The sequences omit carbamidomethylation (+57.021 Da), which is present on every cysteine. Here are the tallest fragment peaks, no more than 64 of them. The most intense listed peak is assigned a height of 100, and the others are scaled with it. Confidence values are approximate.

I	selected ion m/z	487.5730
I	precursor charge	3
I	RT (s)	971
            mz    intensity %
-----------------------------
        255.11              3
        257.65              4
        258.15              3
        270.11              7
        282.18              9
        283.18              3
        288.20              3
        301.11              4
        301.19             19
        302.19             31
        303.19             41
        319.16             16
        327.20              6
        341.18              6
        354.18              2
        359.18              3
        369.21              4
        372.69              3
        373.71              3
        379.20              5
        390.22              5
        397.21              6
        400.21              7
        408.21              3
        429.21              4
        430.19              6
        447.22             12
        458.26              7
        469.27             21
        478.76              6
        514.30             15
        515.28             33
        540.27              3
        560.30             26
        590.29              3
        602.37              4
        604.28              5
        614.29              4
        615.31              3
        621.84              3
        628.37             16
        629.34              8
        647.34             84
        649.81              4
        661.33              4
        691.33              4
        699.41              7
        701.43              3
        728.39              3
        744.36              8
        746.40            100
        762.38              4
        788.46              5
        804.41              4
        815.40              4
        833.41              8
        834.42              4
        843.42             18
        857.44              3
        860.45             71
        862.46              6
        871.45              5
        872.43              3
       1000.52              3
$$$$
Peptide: NKVDM(+15.99)LDDPELR
Match confidence: 50%
Other candidates: anything else (50%)
Fragment matches:
- y2, 288.20
- y4, 514.30
- y4 2+, 257.65
- y5, 629.34
- y6, 744.36
- y6 2+, 372.69
- y7, 857.44
- b5, 604.28
- b6 2+, 359.18

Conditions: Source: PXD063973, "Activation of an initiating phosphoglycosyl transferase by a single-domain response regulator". In terms of species, the sample is from Myxococcus xanthus DK 1622. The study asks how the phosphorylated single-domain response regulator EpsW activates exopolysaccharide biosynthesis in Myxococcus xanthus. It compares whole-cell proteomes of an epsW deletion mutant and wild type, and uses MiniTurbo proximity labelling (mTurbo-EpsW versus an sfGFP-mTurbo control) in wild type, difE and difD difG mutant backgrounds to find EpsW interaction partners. Protease: trypsin. Data were collected with HCD fragmentation on Orbitrap Exploris 480.